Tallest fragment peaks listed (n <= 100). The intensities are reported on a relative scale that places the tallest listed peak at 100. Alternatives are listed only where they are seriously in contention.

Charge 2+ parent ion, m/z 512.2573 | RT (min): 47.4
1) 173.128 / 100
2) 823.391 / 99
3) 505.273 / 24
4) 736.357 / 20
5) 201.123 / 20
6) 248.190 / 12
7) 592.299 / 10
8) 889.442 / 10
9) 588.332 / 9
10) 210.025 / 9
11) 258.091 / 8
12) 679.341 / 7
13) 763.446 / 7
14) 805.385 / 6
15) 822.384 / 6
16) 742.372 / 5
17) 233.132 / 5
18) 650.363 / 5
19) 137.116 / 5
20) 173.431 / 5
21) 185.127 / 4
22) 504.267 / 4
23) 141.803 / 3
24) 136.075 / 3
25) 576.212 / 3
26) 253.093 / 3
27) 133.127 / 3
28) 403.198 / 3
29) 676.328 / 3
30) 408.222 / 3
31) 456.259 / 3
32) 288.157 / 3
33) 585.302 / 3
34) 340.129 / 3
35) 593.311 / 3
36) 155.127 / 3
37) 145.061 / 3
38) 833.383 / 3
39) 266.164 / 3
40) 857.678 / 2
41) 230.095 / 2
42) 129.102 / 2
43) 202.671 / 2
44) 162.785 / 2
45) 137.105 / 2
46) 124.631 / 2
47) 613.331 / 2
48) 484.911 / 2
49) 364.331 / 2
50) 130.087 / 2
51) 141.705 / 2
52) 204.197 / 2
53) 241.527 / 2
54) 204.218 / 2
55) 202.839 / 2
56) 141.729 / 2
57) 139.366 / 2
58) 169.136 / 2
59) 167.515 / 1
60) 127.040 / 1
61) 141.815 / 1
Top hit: SLSGSSPC(+57.02)PK(+4.03) (prob. 0.99)
Mods: carbamidomethylation on C8 and a SILAC label on K10
Precursor mass error: -0.4 ppm
Matched intensity: 69%
Protein: Serine/arginine repetitive matrix protein 2 (SRRM2, Q9UQ35)
Organism: Homo sapiens
Order not fixed by the main ion series: S1-L2, P9-K10
Peak annotations:
- 173.128: a2
- 823.391: y8
- 505.273: y4
- 736.357: y7
- 201.123: b2
- 248.190: y2
- 592.299: y5
- 258.091: internal PC(+57.02)
- 679.341: y6
- 805.385: y8-18
- 133.127: y1-18
- 403.198: y8-18^2+
- 408.222: y3
- 288.157: b3
- 145.061: internal SG
- 230.095: internal PC(+57.02)-28

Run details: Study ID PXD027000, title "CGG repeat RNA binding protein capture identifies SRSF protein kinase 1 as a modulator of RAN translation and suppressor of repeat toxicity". Sample organism: Homo sapiens. Conditions of this sample: strain: HEK293T; material: cells; extract: FLAG pull-down of PP7-tagged RNA. Proteolysis was carried out with trypsin. The fragmentation method was HCD, and the measurements were made on Orbitrap Fusion.